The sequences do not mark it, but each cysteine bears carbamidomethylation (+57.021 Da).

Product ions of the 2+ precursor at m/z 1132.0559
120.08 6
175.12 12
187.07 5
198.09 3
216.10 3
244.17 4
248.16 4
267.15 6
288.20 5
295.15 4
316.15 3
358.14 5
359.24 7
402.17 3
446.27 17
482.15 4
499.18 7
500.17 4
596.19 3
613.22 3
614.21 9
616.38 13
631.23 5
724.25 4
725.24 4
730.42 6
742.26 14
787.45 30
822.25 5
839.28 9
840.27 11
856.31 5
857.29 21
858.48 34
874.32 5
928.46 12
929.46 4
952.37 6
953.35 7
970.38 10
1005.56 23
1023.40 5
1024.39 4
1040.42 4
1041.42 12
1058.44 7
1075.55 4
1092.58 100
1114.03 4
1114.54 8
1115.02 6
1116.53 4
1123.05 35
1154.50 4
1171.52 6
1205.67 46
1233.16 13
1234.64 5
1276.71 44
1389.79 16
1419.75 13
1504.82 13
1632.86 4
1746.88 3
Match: QSGEDNQDLAISFAGNGLSALR
Match probability: 0.99
Modified residues: none | Monoisotopic mass: 2262.0877 Da | Precursor error: +4.2 ppm | Protein's organism: Homo sapiens | Precursor neutral mass: 2262.097 Da | Stretches of unproven order: Q1-S2, G3-E4, D5-N6, G17-L18
Peak assignments:
120.08 6 imm F
175.12 12 y(1)
187.07 5 internal GE
198.09 3 b(2)-H2O
216.10 3 b(2)
244.17 4 ?
248.16 4 ?
267.15 6 ?
288.20 5 y(2)
295.15 4 ?
316.15 3 ?
358.14 5 internal DNQ
359.24 7 y(3)
402.17 3 b(4)
446.27 17 y(4)
482.15 4 ?
499.18 7 b(5)-H2O
500.17 4 ?
596.19 3 ?
613.22 3 b(6)-H2O
614.21 9 b(6)-NH3
616.38 13 y(6)
631.23 5 b(6)
724.25 4 ?
725.24 4 ?
730.42 6 y(7)
742.26 14 b(7)-NH3
787.45 30 y(8)
822.25 5 ?
839.28 9 ?
840.27 11 ?
856.31 5 b(8)-H2O
857.29 21 b(8)-NH3
858.48 34 y(9)
874.32 5 b(8)
928.46 12 ?
929.46 4 ?
952.37 6 ?
953.35 7 ?
970.38 10 b(9)-NH3
1005.56 23 y(10)
1023.40 5 ?
1024.39 4 ?
1040.42 4 ?
1041.42 12 b(10)-NH3
1058.44 7 b(10)
1075.55 4 y(11)-NH3
1092.58 100 y(11)
1114.03 4 ?
1114.54 8 ?
1115.02 6 ?
1116.53 4 ?
1123.05 35 precursor-H2O(2+)
1154.50 4 b(11)-NH3
1171.52 6 b(11)
1205.67 46 y(12)
1233.16 13 ?
1234.64 5 ?
1276.71 44 y(13)
1389.79 16 y(14)
1419.75 13 ?
1504.82 13 y(15)
1632.86 4 ?
1746.88 3 ?

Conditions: This one is from Homo sapiens. The sample: material: colorectal tissue, microdissected cells (FFPE); clinical group: cancer. Digestion protease: trypsin. Precursors were fragmented using HCD.